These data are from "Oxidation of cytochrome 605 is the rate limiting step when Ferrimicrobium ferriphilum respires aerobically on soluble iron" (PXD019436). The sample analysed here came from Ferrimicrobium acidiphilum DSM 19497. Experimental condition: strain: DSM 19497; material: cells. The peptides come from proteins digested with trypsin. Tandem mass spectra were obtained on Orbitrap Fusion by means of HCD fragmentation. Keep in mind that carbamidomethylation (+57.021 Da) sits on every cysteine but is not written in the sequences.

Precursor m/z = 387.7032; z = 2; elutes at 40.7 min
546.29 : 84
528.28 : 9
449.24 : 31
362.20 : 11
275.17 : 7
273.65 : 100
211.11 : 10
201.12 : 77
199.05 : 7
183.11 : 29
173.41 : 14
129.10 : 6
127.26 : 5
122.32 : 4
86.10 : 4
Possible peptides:
1. EVPSSQK [99%]
Modifications: none
Error: -0.1 ppm
Bonds covered: 4 of 6
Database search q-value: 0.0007
Protein match: Phage tail sheath protein (FEAC_28460, A0A0D8FR14)
Taxon: Ferrimicrobium acidiphilum
Neutral mass: 773.392 Da
Specificity: one end was not made by the enzyme
Labelled peaks: 275.17 y2+, 362.20 y3+, 449.24 y4+, 546.29 y5+, 273.65 y5++, 129.10 y1-H2O+, 528.28 y5-H2O+, 211.11 b2-H2O+, 201.12 a2+